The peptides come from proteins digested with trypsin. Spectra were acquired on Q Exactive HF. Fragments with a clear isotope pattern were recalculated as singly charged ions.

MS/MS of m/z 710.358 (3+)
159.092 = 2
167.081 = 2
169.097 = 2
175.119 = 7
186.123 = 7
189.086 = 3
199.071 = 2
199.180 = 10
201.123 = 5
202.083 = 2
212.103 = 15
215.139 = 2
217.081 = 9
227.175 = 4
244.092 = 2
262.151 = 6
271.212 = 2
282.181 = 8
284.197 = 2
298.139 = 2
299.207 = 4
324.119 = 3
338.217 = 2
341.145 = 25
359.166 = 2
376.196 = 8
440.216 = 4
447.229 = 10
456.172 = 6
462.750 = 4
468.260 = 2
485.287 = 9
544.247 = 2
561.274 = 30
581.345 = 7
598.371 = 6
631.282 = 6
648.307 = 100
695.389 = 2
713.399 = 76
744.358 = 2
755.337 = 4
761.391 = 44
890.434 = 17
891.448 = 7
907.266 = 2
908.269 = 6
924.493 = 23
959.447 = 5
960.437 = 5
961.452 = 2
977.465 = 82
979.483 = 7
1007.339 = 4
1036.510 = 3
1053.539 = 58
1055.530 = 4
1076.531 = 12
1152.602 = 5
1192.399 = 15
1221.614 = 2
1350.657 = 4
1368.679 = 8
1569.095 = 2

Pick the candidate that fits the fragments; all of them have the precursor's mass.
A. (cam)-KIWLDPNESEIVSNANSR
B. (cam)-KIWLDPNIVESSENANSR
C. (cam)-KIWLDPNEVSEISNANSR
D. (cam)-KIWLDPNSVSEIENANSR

(cam)-KIWLDPNEVSEISNANSR, choice C. How many b and y ions does each candidate match? 15 for A, 12 for B, 20 for C and 12 for D.

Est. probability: 0.85
Interpreted peaks: 159.092 [imm W], 175.119 [y1], 186.123 [b1], 189.086 [internal-SE-CO], 199.071 [internal-SE-H2O], 201.123 [internal-IS], 202.083 [internal-SN], 212.103 [internal-PN], 217.081 [internal-SE], 244.092 [internal-NE], 262.151 [y2], 271.212 [a2], 282.181 [b2-NH3], 299.207 [b2], 341.145 [internal-PNE], 359.166 [y3-NH3], 376.196 [y3], 440.216 [internal-LDPN], 447.229 [y4], 456.172 [internal-DPNE], 462.750 [b7++], 468.260 [b3-NH3], 485.287 [b3], 544.247 [y5-NH3], 561.274 [y5], 581.345 [b4-NH3], 598.371 [b4], 631.282 [y6-NH3], 648.307 [y6], 695.389 [b5-H2O], 713.399 [b5], 744.358 [y7-NH3], 761.391 [y7], 890.434 [y8], 924.493 [b7], 959.447 [y9-H2O], 960.437 [y9-NH3], 977.465 [y9], 1036.510 [b8-NH3], 1053.539 [b8], 1076.531 [y10], 1152.602 [b9], 1368.679 [b11]